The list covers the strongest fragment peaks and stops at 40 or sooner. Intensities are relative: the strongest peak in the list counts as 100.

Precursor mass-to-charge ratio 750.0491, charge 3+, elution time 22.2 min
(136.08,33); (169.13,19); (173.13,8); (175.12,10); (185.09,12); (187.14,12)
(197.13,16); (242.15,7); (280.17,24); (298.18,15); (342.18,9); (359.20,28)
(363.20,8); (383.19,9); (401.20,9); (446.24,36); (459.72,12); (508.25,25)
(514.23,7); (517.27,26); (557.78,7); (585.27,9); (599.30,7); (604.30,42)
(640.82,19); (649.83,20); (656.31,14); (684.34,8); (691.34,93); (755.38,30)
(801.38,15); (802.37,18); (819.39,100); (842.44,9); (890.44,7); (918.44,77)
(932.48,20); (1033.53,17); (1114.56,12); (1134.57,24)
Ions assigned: 136.08 = immonium Y; 169.13 = a2; 175.12 = y1; 185.09 = internal SP; 197.13 = b2; 242.15 = internal LQ; 280.17 = internal PVT-H2O; 298.18 = internal PVT; 342.18 = y3-NH3; 359.20 = y3; 383.19 = internal PDGI; 401.20 = y8-H2O++; 446.24 = y4; 514.23 = internal PDGIM; 517.27 = y5; 585.27 = internal PDGIMA; 604.30 = y6; 684.34 = b7; 691.34 = y7; 755.38 = b8; 801.38 = y8-H2O; 802.37 = y8-NH3; 819.39 = y8; 890.44 = a9; 918.44 = b9; 932.48 = y9; 1033.53 = y10; 1114.56 = b11; 1134.57 = y11
Top candidate: VPDGIMAAYPVTTLQSSASPSR
Match probability: 99%
Not ruled out: n/a
Mods: none
Calculated monoisotopic mass: 2247.1205 Da
Precursor mass error: +2.2 ppm
Cleavages seen: 14 of 21
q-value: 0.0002
Protein match: Hormone-sensitive lipase (Lipe, P54310)
Protein positions: 443-464
Species: Mus musculus
Observed mass: 2247.125 Da
Order taken from the database: V1-P2, D3-A7, P10-V11, P20-S21

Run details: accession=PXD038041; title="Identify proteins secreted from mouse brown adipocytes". The analysed material came from Mus musculus. Sample conditions: strain: immortalized brown preadipocytes; material: conditioned medium of differentiated brown adipocytes; medium: serum-free medium, 24 h; extract: 3-kDa concentrated secreted proteins, in-gel tryptic digest. Proteolytic enzyme: trypsin. Tandem mass spectra were obtained on Q Exactive.